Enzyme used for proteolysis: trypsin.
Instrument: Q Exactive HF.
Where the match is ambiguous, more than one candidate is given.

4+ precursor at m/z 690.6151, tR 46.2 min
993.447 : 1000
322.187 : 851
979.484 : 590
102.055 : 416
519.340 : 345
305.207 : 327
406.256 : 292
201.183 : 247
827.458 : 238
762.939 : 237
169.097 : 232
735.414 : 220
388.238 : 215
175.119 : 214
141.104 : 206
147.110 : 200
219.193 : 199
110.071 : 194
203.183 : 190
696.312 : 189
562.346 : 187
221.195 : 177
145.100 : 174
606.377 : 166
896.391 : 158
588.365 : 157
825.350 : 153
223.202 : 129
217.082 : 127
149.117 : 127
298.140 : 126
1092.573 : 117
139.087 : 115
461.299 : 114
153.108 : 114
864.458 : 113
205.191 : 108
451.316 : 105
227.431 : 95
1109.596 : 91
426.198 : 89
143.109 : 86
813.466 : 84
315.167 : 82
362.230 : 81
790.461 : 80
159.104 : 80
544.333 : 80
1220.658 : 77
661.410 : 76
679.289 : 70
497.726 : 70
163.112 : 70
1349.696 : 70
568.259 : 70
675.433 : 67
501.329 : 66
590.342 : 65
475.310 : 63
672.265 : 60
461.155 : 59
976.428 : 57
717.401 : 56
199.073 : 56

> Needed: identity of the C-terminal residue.
R = arginine.

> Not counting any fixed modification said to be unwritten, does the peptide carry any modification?
Yes. On the peptide: an iTRAQ 8-plex tag on the N-terminus and an iTRAQ 8-plex tag on K8.

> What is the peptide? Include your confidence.
#1 (+304.21)-TLSEEDLK(+304.21)EIPAEQMDFR (99%)

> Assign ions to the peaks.
102.055 immonium E, 169.097 internal PA, 175.119 y1, 199.073 internal SE-H2O, 217.082 internal SE, 298.140 internal PAE, 322.187 y2, 406.256 b1, 426.198 internal PAEQ, 501.329 b2-H2O, 519.340 b2, 562.346 internal K(+304.21)E, 568.259 y4, 588.365 b3-H2O, 606.377 b3, 672.265 internal PAEQMD, 675.433 internal LK(+304.21)E, 679.289 y5-NH3, 696.312 y5, 717.401 b4-H2O, 735.414 b4, 762.939 b8++, 790.461 internal EDLK(+304.21), 825.350 y6, 827.458 b9++, 864.458 b5, 896.391 y7, 976.428 y8-NH3, 979.484 b6, 993.447 y8, 1092.573 b7

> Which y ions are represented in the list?
y1, y2, y4, y5, y6, y7 and y8.

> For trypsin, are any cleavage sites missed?
1 in total, after K8.